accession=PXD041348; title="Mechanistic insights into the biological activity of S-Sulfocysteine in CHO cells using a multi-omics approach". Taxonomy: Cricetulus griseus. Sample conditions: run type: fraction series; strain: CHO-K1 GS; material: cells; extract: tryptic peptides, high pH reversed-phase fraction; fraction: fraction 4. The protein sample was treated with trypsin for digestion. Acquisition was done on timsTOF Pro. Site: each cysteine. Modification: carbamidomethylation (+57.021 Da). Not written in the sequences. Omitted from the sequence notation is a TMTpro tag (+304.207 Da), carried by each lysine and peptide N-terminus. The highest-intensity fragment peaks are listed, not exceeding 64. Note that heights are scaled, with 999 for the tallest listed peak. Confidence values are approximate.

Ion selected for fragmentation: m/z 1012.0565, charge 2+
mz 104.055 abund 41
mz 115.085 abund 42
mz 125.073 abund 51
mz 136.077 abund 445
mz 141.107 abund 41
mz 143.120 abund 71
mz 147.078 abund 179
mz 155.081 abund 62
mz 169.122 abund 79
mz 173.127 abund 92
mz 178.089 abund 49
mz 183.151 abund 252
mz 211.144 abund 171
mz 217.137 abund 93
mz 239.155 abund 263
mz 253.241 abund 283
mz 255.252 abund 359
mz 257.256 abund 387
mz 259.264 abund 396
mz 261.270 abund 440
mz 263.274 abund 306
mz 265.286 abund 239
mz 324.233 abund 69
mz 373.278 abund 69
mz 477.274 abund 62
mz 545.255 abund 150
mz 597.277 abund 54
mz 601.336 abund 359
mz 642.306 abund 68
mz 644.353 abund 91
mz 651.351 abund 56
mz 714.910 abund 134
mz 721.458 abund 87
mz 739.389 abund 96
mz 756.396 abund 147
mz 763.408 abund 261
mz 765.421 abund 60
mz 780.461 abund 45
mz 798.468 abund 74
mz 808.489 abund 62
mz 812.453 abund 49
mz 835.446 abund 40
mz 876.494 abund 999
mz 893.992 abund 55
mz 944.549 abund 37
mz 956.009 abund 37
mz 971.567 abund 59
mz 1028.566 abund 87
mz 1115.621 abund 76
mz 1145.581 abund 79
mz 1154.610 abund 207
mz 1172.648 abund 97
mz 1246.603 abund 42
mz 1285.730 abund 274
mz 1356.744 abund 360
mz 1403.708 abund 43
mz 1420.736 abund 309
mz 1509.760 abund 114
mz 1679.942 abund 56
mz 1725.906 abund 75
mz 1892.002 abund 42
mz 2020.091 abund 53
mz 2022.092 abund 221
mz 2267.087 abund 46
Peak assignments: 721.458 [b(4)+], 808.489 [b(5)+ +S], 971.567 [b(6)+ +Y], 1028.566 [b(7)+ +G], 1115.621 [b(8)+ +S], 1172.648 [b(9)+ +G], 1285.730 [b(10)+ +L], 1356.744 [b(11)+ +A], 1892.002 [b(16)+], 477.274 [y(4)-H2O+], 1154.610 [b(9)-H2O+], 136.077 [immonium Y]
Sequences that fit:
  IGVFSYGSGLAATLYSL (confidence 0.99)
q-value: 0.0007; Termini: one end was not made by the enzyme; Stretches of unproven order: I1-F4, A12-S16